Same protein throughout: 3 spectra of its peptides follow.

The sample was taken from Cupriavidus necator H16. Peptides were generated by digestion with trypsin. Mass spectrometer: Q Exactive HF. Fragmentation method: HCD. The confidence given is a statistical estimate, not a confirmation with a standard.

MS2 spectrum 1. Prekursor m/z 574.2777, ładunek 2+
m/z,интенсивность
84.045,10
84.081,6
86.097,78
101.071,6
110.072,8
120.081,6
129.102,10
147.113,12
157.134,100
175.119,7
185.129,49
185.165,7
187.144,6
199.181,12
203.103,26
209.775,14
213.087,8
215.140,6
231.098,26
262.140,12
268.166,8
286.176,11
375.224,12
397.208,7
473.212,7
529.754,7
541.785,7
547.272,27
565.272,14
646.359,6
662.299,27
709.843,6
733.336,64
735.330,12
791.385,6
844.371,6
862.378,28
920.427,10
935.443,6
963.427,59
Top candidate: ALTEADGDLDK, probability 99%
Annotated peaks: 157.134 (a2), 86.097 (immonium L/I), 733.336 (y7), 963.427 (y9), 185.129 (b2), 862.378 (y8), 547.272 (y5), 662.299 (y6), 203.103 (int. TE-CO), 231.098 (int. TE), 565.272 (parent-H2O 2+), 262.140 (y2), 147.113 (y1), 375.224 (y3), 286.176 (b3), 129.102 (y1-H2O), 84.045 (immonium E-H2O), 213.087 (int. TE-H2O), 268.166 (b3-H2O), 529.754 (y10-H2O 2+), 473.212 (y9-H2O 2+), 397.208 (b4-H2O), 84.081 (immonium K-NH3), 215.140 (int. LT), 187.144 (int. LT-CO), 844.371 (y8-H2O)

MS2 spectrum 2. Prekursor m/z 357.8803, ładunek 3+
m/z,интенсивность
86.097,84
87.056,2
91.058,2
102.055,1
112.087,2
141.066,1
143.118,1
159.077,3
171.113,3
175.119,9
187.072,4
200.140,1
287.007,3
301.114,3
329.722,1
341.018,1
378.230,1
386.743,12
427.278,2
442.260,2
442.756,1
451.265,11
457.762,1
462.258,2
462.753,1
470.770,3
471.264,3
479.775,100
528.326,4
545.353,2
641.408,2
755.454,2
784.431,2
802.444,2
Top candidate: IGENLTIRR, probability 99%
Annotated peaks: 479.775 (y8 2+), 86.097 (immonium L/I), 386.743 (y6 2+), 451.265 (y7 2+), 175.119 (y1), 528.326 (y4-NH3), 187.072 (int. GE), 301.114 (int. GEN), 159.077 (int. GE-CO), 471.264 (y8-NH3 2+), 171.113 (b2), 470.770 (y8-H2O 2+), 112.087 (immonium R-NH3), 87.056 (immonium N), 442.260 (y7-H2O 2+), 427.278 (y3-NH3), 641.408 (y5-NH3), 545.353 (y4), 755.454 (y6-NH3), 143.118 (a2), 329.722 (y5 2+), 442.756 (y7-NH3 2+), 378.230 (y6-NH3 2+), 102.055 (immonium E)

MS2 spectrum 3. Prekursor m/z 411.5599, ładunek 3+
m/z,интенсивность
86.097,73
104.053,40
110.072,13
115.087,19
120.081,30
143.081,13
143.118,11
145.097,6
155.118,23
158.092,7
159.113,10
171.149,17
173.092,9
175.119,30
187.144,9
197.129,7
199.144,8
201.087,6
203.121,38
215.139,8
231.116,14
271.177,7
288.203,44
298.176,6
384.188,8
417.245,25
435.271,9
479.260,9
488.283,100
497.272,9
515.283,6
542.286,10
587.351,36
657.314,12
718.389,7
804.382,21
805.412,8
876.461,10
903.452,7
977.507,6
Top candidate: AAITASMVAELR, probability 99%
Annotated peaks: 488.283 (y4), 86.097 (immonium L/I), 288.203 (y2), 104.053 (immonium M), 587.351 (y5), 175.119 (y1), 417.245 (y3), 115.087 (a2), 143.081 (b2), 876.461 (y8), 173.092 (int. TA), 497.272 (b6-H2O), 187.144 (int. IT-CO), 215.139 (int. IT), 197.129 (int. IT-H2O), 158.092 (y1-NH3), 271.177 (y2-NH3), 718.389 (y6), 145.097 (int. TA-CO), 515.283 (b6), 201.087 (int. AE), 977.507 (y9)
Further peaks fit a co-eluting peptide: VMVVFDMVHR (3+, m/z 411.55): 231.116 (b2), 542.286 (y4), 657.314 (y5), 804.382 (y6), 903.452 (y7)

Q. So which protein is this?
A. Elongation factor Ts (tsf, Q0KA17).

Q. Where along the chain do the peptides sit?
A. AAITASMVAELR (2-13), ALTEADGDLDK (26-36), IGENLTIRR (132-140).

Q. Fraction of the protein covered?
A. Residue count: 32 covered of 292 total (11%).